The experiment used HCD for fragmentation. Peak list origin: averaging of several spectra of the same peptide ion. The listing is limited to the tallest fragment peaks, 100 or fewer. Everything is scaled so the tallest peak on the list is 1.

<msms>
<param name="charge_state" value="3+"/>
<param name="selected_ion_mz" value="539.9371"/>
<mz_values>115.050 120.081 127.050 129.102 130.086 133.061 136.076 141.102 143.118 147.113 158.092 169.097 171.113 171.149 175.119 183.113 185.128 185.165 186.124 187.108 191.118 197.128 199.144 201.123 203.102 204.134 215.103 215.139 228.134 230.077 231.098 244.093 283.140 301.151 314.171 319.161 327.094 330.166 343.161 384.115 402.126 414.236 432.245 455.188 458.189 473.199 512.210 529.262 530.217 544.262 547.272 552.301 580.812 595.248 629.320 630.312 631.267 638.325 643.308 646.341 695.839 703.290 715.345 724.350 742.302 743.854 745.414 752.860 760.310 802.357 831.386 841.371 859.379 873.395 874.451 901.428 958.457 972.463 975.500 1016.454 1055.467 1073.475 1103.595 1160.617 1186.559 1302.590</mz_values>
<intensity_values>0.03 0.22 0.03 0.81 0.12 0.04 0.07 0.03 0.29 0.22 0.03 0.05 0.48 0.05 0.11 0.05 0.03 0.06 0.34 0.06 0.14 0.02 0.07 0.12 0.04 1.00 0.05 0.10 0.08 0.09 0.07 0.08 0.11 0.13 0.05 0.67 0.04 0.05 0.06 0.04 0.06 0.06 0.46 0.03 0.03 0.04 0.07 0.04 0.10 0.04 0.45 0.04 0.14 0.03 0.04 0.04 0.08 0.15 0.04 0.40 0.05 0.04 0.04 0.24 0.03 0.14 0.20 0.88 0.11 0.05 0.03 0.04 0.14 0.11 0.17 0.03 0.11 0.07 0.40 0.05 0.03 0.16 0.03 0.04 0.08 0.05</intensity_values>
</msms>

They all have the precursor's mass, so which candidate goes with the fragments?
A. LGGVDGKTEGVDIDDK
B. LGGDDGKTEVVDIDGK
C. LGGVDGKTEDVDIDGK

LGGDDGKTEVVDIDGK, candidate B.

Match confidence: 0.99
Peak labels: GG internal = 115.050, y1-H2O = 129.102, y1-NH3 = 130.086, a2 = 143.118, y1 = 147.113, b2 = 171.113, VV-CO internal = 171.149, y2-H2O = 186.124, y2-NH3 = 187.108, VV internal = 199.144, TE-CO internal = 203.102, y2 = 204.134, VD internal = 215.103, b3 = 228.134, GGD internal = 230.077, TE internal = 231.098, y3-H2O = 301.151, VVD internal = 314.171, y3 = 319.161, TEV internal = 330.166, b4 = 343.161, y4-H2O = 414.236, y4 = 432.245, b5 = 458.189, y5-H2O = 529.262, y5 = 547.272, y10++ = 552.301, y11++ = 580.812, y6-NH3 = 629.320, y12++ = 638.325, b7 = 643.308, y6 = 646.341, y13++ = 695.839, y14-H2O++ = 715.345, y14++ = 724.350, y15-H2O++ = 743.854, y7 = 745.414, y15++ = 752.860, b9 = 873.395, y8 = 874.451, b10 = 972.463, y9 = 975.500, y10 = 1103.595, y11 = 1160.617, b12 = 1186.559